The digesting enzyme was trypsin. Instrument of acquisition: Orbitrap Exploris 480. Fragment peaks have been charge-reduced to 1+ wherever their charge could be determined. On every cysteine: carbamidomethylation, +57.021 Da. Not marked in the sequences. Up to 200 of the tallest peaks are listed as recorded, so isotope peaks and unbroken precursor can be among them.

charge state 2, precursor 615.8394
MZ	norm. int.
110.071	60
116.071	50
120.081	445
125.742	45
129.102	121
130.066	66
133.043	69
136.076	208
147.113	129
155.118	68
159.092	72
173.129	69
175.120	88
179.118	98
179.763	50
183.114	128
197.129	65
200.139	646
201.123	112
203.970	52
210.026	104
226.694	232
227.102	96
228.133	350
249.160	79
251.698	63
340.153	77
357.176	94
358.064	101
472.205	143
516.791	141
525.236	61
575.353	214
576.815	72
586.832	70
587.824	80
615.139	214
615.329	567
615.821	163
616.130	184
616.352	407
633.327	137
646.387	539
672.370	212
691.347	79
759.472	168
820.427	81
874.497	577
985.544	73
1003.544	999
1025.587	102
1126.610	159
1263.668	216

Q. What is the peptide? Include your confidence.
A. NLEDIASTLVR
Probability: 99%

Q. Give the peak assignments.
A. 175.120 y1+, 200.139 a2+, 228.133 b2+, 340.153 b3-NH3+, 357.176 b3+, 472.205 b4+, 575.353 y5+, 646.387 y6+, 759.472 y7+, 874.497 y8+, 985.544 y9-H2O+, 1003.544 y9+

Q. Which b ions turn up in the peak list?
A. b2, b3 and b4.